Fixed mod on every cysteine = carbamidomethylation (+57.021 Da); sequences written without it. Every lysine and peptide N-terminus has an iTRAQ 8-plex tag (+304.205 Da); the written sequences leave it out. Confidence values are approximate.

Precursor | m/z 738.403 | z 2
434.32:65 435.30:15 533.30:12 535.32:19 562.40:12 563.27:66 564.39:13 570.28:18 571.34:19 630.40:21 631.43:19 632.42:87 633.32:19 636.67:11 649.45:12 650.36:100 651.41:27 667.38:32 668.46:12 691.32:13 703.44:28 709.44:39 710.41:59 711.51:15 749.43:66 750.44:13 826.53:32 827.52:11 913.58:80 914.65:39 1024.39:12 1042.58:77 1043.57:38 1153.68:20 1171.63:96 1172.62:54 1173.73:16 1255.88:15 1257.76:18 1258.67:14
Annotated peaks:
434.32	b1
435.30	b1 iso1
533.30	y5
535.32	a2
563.27	b2
564.39	b2 iso1
630.40	y6
632.42	b3-H2O
633.32	b3-H2O iso1
650.36	b3
651.41	b3 iso1
749.43	b4
750.44	b4 iso1
826.53	y8
827.52	y8 iso1
913.58	y9
914.65	y9 iso1
1042.58	y10
1043.57	y10 iso1
Ranked matches: {"EESVPPSSIAR": "confident"}
PTMs: only the fixed ones | Formula: C56[13C]7H106N17[15N]O22 | Explained intensity: 60% | Bond coverage: 6 of 10 | Precursor neutral mass: 1474.791 Da

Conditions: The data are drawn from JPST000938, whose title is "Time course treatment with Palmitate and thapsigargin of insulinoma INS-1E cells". Organism of origin: Rattus rattus. The peptides result from digestion with trypsin. Instrument = LTQ Orbitrap Velos; fragmentation = CID. Fragment masses are of low resolution, good to about 0.5 m/z.